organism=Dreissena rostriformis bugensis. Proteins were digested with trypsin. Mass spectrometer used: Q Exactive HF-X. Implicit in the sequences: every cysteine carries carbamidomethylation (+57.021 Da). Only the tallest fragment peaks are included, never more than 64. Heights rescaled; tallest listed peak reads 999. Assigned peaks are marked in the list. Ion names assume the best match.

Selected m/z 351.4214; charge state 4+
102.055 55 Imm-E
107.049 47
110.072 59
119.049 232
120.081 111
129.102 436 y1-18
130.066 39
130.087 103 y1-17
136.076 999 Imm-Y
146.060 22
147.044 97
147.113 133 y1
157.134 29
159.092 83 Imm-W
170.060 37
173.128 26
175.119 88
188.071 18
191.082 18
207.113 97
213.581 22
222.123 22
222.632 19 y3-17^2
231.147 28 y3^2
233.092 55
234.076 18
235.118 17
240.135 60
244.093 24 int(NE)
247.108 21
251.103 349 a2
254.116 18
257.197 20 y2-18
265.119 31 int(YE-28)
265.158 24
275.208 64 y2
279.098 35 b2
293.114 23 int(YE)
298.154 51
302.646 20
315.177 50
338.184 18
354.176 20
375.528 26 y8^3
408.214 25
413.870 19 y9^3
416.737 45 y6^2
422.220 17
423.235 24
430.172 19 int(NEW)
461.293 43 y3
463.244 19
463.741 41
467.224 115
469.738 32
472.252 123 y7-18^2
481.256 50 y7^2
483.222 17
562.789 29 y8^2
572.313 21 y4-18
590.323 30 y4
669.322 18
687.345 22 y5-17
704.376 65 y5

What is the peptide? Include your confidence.
* YDYEKNEWKK: 99%

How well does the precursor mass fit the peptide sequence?
The deviation from the calculated m/z of 351.4214 is 0.0 ppm.

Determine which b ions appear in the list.
b2.

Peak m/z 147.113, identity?
Ion y1 is the peak at m/z 147.113: the last residue (K), charge 1+.